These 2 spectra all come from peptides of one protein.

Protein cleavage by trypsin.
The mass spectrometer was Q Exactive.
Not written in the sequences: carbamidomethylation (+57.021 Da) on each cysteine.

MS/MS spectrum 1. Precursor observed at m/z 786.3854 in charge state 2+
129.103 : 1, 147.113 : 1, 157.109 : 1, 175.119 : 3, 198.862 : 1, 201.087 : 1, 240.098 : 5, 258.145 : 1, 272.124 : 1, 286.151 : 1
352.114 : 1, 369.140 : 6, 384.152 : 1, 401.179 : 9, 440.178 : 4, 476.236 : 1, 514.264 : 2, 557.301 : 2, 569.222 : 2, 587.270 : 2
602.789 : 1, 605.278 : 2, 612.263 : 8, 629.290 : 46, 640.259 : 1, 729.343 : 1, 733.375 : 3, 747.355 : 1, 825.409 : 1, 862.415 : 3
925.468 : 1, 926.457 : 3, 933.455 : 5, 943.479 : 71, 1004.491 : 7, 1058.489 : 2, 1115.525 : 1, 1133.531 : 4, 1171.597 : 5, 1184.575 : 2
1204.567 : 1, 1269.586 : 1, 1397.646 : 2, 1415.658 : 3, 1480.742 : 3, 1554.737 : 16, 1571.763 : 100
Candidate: REDIDPVGACVGQR (confident)
Peak assignments: y1 175.119; y7 747.355; y9 943.479; y11 1171.597; y13 1415.658; b2 286.151; b3 401.179; b4 514.264; b5 629.290; b7 825.409; b12 1269.586; b13 1397.646; y1-H2O 157.109; y9-NH3 926.457; b3-NH3 384.152; b5-NH3 612.263; precursor 1571.763

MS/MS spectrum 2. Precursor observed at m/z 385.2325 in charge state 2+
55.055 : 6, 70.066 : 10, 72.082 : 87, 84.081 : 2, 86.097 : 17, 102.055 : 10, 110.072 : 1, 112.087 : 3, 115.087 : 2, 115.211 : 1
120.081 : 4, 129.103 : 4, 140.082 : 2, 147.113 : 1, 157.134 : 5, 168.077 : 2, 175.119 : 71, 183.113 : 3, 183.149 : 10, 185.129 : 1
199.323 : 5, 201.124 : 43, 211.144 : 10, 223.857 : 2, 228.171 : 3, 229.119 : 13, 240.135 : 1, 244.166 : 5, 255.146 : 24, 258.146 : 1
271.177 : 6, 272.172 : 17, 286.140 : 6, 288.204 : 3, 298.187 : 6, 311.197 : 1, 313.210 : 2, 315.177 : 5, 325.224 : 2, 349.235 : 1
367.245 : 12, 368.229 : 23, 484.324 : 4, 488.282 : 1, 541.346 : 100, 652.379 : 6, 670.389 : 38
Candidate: VEGVLPR (confident)
Peak assignments: y1 175.119; y2 272.172; y4 484.324; y5 541.346; y5²⁺ 271.177; y6 670.389; b2 229.119; b3 286.140; y2-NH3 255.146; y3-H2O 367.245; y3-NH3 368.229; y6-H2O 652.379; a2 201.124; a3 258.146; int(LP-CO) 183.149; int(LP) 211.144; Imm-P 70.066; Imm-V 72.082; Imm-L/I 86.097; Imm-E 102.055; Imm-R-NH3 112.087

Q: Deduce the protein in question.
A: Transcription termination/antitermination protein NusA (nusA, A0A0B7GWF1, Treponema phagedenis).

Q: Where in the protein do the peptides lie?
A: VEGVLPR (155-161), REDIDPVGACVGQR (240-253).

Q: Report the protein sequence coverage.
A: They cover 4% of the protein, 21 of its 488 residues.